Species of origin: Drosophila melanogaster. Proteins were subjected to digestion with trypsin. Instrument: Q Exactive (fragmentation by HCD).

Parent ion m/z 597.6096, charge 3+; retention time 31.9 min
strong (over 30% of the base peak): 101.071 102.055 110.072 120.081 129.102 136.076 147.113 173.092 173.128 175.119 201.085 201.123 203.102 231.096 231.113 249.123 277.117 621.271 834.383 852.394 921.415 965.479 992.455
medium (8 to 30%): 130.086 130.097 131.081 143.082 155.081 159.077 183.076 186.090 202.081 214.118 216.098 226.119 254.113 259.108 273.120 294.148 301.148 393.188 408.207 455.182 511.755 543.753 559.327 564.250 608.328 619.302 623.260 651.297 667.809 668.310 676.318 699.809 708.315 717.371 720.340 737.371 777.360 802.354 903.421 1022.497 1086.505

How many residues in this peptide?
The peptide is 15 residues long.

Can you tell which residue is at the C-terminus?
Lysine, K.

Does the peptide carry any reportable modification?
Modified: yes (oxidation on M14).

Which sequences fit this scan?
EFVNSQGLNHEQNM(+15.99)K (prob. 0.99)

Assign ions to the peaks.
ion	m/z
y1 +K	147.113
y2 +M(+15.99)	294.148
y6	802.354
y9 +GLN	1086.505
y9++	543.753
y11++ +SQ	651.297
y12++ +N	708.315
b2 +EF	277.117
y1-H2O	129.102
y1-NH3	130.086
y7-CH4SO	852.394
y8-CH4SO	965.479
y9-CH4SO	1022.497
y9-CH4SO++	511.755
y11-CH4SO++	619.302
y12-CH4SO++	676.318
y12-NH3++	699.809
b2-H2O	259.108
a1	102.055
a2	249.123
int SQG	273.120
int VNS	301.148
immonium Q	101.071
immonium H	110.072
immonium F	120.081

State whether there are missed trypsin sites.
No site was missed.

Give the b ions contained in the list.
b2.